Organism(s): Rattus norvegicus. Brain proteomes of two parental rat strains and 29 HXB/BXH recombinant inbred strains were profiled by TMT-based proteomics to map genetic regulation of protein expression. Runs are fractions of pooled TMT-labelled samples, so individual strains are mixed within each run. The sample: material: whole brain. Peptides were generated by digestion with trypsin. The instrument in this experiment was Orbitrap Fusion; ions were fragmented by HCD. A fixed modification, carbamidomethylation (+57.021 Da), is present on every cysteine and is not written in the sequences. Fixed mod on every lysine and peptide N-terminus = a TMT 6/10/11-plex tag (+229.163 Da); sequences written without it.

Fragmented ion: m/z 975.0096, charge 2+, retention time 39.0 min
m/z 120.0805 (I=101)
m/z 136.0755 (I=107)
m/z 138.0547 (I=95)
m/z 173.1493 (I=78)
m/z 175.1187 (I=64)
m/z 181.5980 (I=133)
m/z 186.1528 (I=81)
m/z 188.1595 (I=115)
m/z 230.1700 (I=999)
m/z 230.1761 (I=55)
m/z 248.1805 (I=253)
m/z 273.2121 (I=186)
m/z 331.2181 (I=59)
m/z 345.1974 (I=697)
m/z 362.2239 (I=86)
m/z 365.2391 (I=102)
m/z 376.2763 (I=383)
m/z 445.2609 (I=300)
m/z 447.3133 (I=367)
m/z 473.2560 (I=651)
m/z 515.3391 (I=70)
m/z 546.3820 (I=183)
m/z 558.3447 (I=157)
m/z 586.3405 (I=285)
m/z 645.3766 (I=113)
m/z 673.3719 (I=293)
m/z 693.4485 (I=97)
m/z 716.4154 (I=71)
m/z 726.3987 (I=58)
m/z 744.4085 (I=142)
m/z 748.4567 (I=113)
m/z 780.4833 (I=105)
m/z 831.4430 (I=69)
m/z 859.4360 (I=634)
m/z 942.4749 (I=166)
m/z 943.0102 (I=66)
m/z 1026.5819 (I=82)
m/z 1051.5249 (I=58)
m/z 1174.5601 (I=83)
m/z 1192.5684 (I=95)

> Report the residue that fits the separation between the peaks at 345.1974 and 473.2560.
Gap 128.0586: glutamine (Q), residue mass 128.0586.

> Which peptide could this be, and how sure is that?
- DQLSADM[+15.9949]YSFVAK (confidence 99%)

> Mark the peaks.
120.0805 = immonium F, 136.0755 = immonium Y, 230.1700 = tag ion, 345.1974 = b1, 376.2763 = y1, 445.2609 = a2, 447.3133 = y2, 473.2560 = b2, 546.3820 = y3, 558.3447 = a3, 586.3405 = b3, 645.3766 = a4, 673.3719 = b4, 693.4485 = y4, 716.4154 = a5, 726.3987 = b5-H2O, 744.4085 = b5, 780.4833 = y5, 831.4430 = a6, 859.4360 = b6, 942.4749 = b7-CH4SO, 943.0102 = precursor-CH4SO^2, 1026.5819 = y7-CH4SO, 1192.5684 = b9-CH4SO